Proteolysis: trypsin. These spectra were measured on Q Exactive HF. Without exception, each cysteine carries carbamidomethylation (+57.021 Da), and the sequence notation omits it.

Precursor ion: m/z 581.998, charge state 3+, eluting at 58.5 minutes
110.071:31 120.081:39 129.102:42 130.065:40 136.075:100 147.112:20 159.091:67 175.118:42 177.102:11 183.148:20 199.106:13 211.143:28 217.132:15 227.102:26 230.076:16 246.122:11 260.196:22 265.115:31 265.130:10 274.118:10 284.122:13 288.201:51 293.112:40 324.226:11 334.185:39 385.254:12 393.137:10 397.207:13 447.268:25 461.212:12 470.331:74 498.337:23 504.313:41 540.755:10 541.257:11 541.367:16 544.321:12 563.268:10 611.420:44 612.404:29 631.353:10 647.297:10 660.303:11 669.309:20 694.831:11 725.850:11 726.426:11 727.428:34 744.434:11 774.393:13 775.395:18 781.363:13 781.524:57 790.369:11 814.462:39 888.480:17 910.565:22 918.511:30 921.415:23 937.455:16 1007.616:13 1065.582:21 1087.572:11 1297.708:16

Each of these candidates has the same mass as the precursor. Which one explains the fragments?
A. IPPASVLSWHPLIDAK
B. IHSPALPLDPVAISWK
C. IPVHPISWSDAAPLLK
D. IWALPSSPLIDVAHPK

Answer: C

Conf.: secure
Matched peaks:
147.112  y_1+
260.196  y_2+
470.331  y_4+
541.367  y_5+
612.404  y_6+
727.428  y_7+
814.462  y_8+
1087.572  y_10+
1297.708  y_12+
211.143  b_2+
447.268  b_4+
544.321  b_5+
744.434  b_7+
129.102  y_1-H2O+
726.426  b_7-H2O+
183.148  a_2+
324.226  PLL internal
334.185  PVH internal
631.353  PVHPIS internal
110.071  H immonium
159.091  W immonium